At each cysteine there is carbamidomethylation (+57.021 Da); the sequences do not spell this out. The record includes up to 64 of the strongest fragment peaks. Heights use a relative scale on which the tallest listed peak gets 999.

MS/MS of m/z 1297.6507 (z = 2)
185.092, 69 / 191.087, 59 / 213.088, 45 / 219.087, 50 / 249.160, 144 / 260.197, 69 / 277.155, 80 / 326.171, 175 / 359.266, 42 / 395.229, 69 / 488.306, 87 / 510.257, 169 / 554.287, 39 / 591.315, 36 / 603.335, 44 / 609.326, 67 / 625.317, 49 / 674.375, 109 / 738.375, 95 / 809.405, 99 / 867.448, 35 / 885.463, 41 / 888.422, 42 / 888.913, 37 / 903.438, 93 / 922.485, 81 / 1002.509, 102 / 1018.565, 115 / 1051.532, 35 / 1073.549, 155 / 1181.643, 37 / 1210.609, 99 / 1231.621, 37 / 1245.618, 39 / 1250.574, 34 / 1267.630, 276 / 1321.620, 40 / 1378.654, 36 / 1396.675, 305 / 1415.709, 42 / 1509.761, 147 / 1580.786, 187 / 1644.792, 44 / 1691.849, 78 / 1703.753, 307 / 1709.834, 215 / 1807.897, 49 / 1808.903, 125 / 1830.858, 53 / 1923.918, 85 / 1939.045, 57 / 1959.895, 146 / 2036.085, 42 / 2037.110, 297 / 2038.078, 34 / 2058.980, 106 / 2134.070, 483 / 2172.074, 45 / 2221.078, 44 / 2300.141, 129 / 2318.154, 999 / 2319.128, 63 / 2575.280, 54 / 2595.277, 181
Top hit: YLPSPLDVEAIEGHAVNDADEVIK (99%)
Mods: none
Theoretical neutral mass: 2593.2912 Da
Precursor mass error: -1.7 ppm
Share of listed intensity explained: 66%
Bond coverage: 19 of 23
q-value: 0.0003
Protein match: Elongation factor G (fusA1, A0ABY3Z3I9)
Protein's organism: Streptomyces rimosus
Stretches of unproven order: Y1-L2, P5-L6, N17-D18, I23-K24
Assignments:
260.197,y(2)+
359.266,y(3)+
488.306,y(4)+
603.335,y(5)+
674.375,y(6)+
903.438,y(8)+
1002.509,y(9)+
1073.549,y(10)+
1210.609,y(11)+
1267.630,y(12)+
1396.675,y(13)+
1509.761,y(14)+
1580.786,y(15)+
1709.834,y(16)+
1808.903,y(17)+
1923.918,y(18)+
2134.070,y(20)+
2221.078,y(21)+
2318.154,y(22)+
277.155,b(2)+
885.463,b(8)+
1691.849,b(16)+
625.317,y(12)-H2O++
1378.654,y(13)-H2O+
2300.141,y(22)-H2O+
249.160,a(2)+
185.092,internal-PS
326.171,internal-PLD
395.229,internal-LPSP
510.257,internal-PSPLD
609.326,internal-PSPLDV

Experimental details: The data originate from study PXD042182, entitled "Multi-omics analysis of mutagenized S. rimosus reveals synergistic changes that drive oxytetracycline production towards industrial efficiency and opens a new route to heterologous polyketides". Sample organism: Streptomyces rimosus subsp. rimosus. Experimental condition: material: cells. The digestion used trypsin. The mass spectrometer was Q Exactive HF. Where isotope peaks gave a fragment's charge, it was converted to its singly charged m/z.